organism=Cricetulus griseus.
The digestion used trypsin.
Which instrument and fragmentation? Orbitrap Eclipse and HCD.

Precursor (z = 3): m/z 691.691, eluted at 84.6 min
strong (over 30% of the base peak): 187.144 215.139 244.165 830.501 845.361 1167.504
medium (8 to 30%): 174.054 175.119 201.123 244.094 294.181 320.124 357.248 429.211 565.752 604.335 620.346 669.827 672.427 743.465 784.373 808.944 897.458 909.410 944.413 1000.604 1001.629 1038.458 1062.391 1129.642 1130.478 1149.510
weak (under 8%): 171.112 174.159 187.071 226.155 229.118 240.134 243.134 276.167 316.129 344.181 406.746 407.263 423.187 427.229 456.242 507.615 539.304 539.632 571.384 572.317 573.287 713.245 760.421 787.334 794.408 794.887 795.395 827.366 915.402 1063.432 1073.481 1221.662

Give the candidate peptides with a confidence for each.
- DQQKDTEVEGLSATTLLPK	near certain

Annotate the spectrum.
[(830.501, "y8"), (244.165, "y2"), (845.361, "b7"), (672.427, "y6"), (1000.604, "y10"), (743.465, "y7"), (1130.478, "b10"), (244.094, "b2"), (944.413, "b8"), (357.248, "y3"), (565.752, "b10++"), (1129.642, "y11"), (571.384, "y5"), (226.155, "y2-H2O"), (423.187, "b7++"), (1073.481, "b9"), (827.366, "b7-H2O"), (406.746, "y8-H2O++")]
Further peaks fit a co-eluting peptide: TLEEDEEELFK/2 at m/z 691.32, with b2 215.139, y2 294.181, b3 344.181, y3 407.263, y8 1038.458, y9 1167.504